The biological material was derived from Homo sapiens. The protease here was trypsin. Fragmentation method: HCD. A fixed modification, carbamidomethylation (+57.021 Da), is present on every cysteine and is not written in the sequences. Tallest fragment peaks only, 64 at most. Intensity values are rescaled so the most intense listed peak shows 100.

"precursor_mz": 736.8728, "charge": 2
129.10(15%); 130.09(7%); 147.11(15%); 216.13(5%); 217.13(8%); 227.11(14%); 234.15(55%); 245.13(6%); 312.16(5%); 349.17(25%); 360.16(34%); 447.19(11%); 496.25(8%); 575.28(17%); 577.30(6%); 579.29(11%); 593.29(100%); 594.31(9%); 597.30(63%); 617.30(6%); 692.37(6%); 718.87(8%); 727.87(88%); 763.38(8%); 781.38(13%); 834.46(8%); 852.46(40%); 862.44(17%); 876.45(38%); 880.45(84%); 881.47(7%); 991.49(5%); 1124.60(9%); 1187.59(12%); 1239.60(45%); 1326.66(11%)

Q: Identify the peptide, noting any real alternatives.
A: (+42.01)-SRPVDPSVPFDSK (confidence 0.99)

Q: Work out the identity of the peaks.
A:
ion	m/z
y1	147.11
y2	234.15
y3	349.17
y4	496.25
y5	593.29
y6	692.37
y8	876.45
y9	991.49
y11	1187.59
y11++	594.31
b5	597.30
b7	781.38
b8	880.45
b11	1239.60
y1-H2O	129.10
y1-NH3	130.09
y2-H2O	216.13
y5-H2O	575.28
y12-NH3	1326.66
b5-H2O	579.29
b7-H2O	763.38
b8-H2O	862.44
a8	852.46
precursor-H2O++	727.87
PF-CO internal	217.13
PF internal	245.13
PVD internal	312.16
PFD internal	360.16
PFDS internal	447.19

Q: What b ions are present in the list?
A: b5, b7, b8 and b11.